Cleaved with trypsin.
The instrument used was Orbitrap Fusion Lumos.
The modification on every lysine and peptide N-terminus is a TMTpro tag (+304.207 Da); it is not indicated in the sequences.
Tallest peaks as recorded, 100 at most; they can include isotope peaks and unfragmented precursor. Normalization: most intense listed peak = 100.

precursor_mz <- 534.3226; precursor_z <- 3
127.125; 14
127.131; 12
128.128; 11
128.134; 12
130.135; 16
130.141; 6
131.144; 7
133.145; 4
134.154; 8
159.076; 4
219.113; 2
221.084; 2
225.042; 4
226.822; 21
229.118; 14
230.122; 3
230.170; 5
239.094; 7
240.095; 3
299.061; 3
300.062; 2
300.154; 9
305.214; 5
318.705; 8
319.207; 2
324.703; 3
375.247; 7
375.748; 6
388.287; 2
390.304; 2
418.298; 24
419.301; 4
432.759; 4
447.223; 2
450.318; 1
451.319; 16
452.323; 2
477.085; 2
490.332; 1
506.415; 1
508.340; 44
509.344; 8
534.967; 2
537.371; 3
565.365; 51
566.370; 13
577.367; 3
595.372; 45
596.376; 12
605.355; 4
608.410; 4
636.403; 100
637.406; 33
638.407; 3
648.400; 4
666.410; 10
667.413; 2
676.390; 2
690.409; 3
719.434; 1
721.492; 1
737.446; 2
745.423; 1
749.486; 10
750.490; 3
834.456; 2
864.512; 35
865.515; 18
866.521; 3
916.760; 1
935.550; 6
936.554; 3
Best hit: LFALDAASGK [0.99]
Modifications: only the fixed ones
Error: -1.4 ppm
Cleavages seen: 9 of 9
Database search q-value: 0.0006
Order not shown by the fragments: none
Annotation: 127.125 is reporter | 127.131 is reporter | 128.128 is reporter | 128.134 is reporter | 130.135 is reporter | 130.141 is reporter | 131.144 is reporter | 133.145 is reporter | 134.154 is reporter | 159.076 is internal-AS | 219.113 is internal-FA | 229.118 is internal-LD | 230.122 is internal-LD isotope | 300.154 is internal-ALD | 305.214 is whole tag | 324.703 is y4-H2O(2+) | 390.304 is a1 | 418.298 is b1 | 419.301 is b1 isotope | 447.223 is internal-FALD | 451.319 is y1 | 452.323 is y1 isotope | 490.332 is y2-H2O | 508.340 is y2 | 509.344 is y2 isotope | 537.371 is a2 | 565.365 is b2 | 566.370 is b2 isotope | 577.367 is y3-H2O | 595.372 is y3 | 596.376 is y3 isotope | 608.410 is a3 | 636.403 is b3 | 637.406 is b3 isotope | 638.407 is b3 2nd isotope | 648.400 is y4-H2O | 666.410 is y4 | 667.413 is y4 isotope | 719.434 is y5-H2O | 721.492 is a4 | 737.446 is y5 | 749.486 is b4 | 750.490 is b4 isotope | 834.456 is y6-H2O | 864.512 is b5 | 865.515 is b5 isotope | 866.521 is b5 2nd isotope | 935.550 is b6 | 936.554 is b6 isotope